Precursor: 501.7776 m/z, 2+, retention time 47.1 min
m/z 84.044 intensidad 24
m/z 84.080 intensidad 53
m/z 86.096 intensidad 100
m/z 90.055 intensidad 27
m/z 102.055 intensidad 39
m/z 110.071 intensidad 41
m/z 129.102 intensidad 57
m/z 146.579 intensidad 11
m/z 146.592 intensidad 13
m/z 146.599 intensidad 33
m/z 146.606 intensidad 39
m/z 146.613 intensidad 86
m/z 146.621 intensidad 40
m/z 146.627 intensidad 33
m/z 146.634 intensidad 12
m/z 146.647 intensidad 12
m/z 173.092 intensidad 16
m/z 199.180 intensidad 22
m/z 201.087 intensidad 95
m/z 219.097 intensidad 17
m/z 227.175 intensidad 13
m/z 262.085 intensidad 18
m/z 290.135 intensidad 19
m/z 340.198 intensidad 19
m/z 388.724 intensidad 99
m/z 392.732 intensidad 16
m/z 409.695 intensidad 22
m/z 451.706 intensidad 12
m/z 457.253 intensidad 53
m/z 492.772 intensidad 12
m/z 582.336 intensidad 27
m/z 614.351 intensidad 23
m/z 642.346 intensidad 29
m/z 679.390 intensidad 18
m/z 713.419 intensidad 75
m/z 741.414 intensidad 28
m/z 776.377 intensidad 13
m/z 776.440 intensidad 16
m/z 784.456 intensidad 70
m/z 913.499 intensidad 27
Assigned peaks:
m/z 90.06: y1 +A
m/z 219.10: y2 +E
m/z 290.14: y3 +A
m/z 614.35: b6
m/z 713.42: b7 +V
m/z 784.46: b8 +A
m/z 392.73: b8 2+
m/z 913.50: b9 +E
m/z 457.25: b9 2+
m/z 201.09: y2-H2O
m/z 492.77: p-H2O 2+
m/z 84.04: Imm-E-H2O
m/z 84.08: Imm-K-NH3
m/z 86.10: Imm-L/I
m/z 102.06: Imm-E
Potential peptides:
1) KISDLGVAEA, probability 90%
Elemental formula: C43H75N11O16
Precursor mass error: +1.3 ppm
Share of listed intensity explained: 47%
Backbone bonds with an ion: 4 of 9
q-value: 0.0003
Organism: Homo sapiens

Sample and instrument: The sample material stems from Homo sapiens. HLA-I complexes from SK-N-MC/HLA-A*02:01 cells were immunoprecipitated (bb7.2 then w6/32) and acid-eluted. Peptides were fractionated on monolithic C18 RP-HPLC into pools, then analysed label-free on an Orbitrap Fusion. Sample conditions: run type: fraction series; strain: SK-N-MC expressing HLA-A*02:01; material: cells; health: Ewing sarcoma; treatment: interferon gamma; dose: 100 IU/mL; time: 24 h; extract: HLA class I peptides (bb7.2 immunoprecipitation); fraction: 4. Digestion enzyme: none used. Instrument and fragmentation method: Orbitrap Fusion, HCD.